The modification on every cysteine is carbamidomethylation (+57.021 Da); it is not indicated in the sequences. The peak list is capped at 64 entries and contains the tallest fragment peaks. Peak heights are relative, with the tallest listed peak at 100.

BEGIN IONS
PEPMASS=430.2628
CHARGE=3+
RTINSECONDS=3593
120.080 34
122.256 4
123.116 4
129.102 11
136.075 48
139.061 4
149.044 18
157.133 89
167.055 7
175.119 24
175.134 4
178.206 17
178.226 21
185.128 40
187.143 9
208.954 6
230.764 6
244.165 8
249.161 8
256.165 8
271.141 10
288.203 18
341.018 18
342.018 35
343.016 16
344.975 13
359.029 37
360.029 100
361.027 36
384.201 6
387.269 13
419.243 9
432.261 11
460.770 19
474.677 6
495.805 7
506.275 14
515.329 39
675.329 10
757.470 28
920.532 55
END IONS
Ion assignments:
ion	m/z
Imm-Y	136.08
a2	157.13
y1	175.12
b2	185.13
b3	256.17
y2	288.20
y3	387.27
y6++	460.77
y4	515.33
y5	757.47
y6	920.53
Rank 1: ALAIYK(+114.04)QVLR
ID confidence: near certain
Chemical formula: C59H101N17O15 | Theoretical neutral mass: 1287.7663 Da | Mass error: +0.2 ppm | Matched intensity: 44% | Cleavages seen: 8 of 9 | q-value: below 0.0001 | Protein match: RNA polymerase-associated protein CTR9 homolog (CTR9, Q6PD62) | Measured neutral mass: 1287.767 Da

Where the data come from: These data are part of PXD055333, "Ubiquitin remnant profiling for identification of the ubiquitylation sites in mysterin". organism=Homo sapiens. Recorded for this sample: strain: HEK293T; material: cells; genotype: mysterin RING finger mutant (H4014N) overexpression; extract: K-ε-GG ubiquitin remnant peptide enrichment. Protease: trypsin. For these measurements the instrument was Orbitrap Fusion Lumos and fragmentation was done by HCD.